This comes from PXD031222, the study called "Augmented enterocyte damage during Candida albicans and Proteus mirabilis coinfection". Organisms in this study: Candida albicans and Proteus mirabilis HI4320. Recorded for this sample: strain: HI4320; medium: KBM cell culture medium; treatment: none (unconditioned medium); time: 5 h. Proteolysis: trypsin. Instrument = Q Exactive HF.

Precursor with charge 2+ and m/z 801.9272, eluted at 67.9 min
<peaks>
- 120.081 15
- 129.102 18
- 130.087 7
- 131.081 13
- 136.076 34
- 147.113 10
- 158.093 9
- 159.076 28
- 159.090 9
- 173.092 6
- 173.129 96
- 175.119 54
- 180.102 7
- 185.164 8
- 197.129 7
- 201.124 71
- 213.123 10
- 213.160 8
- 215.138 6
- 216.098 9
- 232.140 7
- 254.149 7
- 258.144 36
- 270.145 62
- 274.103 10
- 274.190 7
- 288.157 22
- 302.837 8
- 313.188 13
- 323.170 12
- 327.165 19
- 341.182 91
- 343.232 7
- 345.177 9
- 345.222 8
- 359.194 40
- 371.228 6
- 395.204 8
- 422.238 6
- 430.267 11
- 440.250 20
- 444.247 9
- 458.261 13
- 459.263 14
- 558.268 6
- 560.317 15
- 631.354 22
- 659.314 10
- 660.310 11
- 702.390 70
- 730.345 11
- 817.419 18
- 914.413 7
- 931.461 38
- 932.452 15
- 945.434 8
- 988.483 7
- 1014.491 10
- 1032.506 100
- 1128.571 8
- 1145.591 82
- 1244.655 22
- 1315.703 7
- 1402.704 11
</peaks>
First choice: SISAVITNDAATNAVR
Chance of being right: 99%
Molecular formula: C66H115N21O25
Calculated mass: 1601.8373 Da
Mass error: +1.6 ppm
Share of listed intensity explained: 77%
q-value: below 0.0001
Source protein: Bifunctional aspartokinase/homoserine dehydrogenase (thrA, B1VJ39)
Taxon: Proteus mirabilis
Order not shown by the fragments: S1-I2
Assignments: 175.119 is y1, 274.190 is y2, 345.222 is y3, 459.263 is y4, 560.317 is y5, 631.354 is y6, 702.390 is y7, 817.419 is y8, 931.461 is y9, 1032.506 is y10, 1145.591 is y11, 1244.655 is y12, 1315.703 is y13, 201.124 is b2, 288.157 is b3, 359.194 is b4, 458.261 is b5, 158.093 is y1-NH3, 1014.491 is y10-H2O, 1128.571 is y11-NH3, 270.145 is b3-H2O, 341.182 is b4-H2O, 440.250 is b5-H2O, 173.129 is a2, 430.267 is a5, 131.081 is internal SA-CO, 159.076 is internal SA, 173.092 is internal AT, 185.164 is internal VI-CO, 197.129 is internal IT-H2O, 213.160 is internal VI, 215.138 is internal IT, 216.098 is internal TN, 258.144 is internal SAV, 371.228 is internal ISAV